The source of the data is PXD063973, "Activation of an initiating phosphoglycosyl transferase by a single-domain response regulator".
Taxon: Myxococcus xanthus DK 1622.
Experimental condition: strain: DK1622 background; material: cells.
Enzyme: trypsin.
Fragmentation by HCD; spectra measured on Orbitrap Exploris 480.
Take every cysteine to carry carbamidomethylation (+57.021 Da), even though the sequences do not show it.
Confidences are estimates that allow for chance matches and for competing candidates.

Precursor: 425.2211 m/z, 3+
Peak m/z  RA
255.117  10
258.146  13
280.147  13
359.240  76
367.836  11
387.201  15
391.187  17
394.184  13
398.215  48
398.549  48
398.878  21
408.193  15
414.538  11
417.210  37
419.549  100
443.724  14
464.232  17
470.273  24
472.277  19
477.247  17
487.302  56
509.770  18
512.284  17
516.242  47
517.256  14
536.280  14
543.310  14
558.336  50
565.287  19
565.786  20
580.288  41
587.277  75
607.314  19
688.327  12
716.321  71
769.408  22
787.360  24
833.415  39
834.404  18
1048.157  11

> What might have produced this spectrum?
TREEAEAQLAR - almost certain, 99%

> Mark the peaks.
419.549: parent-NH3³⁺, 359.240: y3, 587.277: b5, 716.321: b6, 487.302: y4, 558.336: y5, 516.242: b4, 787.360: b7, 470.273: y4-NH3, 387.201: b3, 394.184: b7²⁺, 688.327: a6

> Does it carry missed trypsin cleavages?
The number of missed sites is 1: after R2.

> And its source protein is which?
Oxidoreductase, FAD/FMN-binding (MXAN_3389, Q1D6Y7), residues 289 to 299.

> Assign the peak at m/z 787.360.
The peak at m/z 787.360 is b7: the first 7 residues (TREEAEA), charge 1+.

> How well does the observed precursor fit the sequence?
-0.6 ppm, based on a calculated m/z of 425.2214.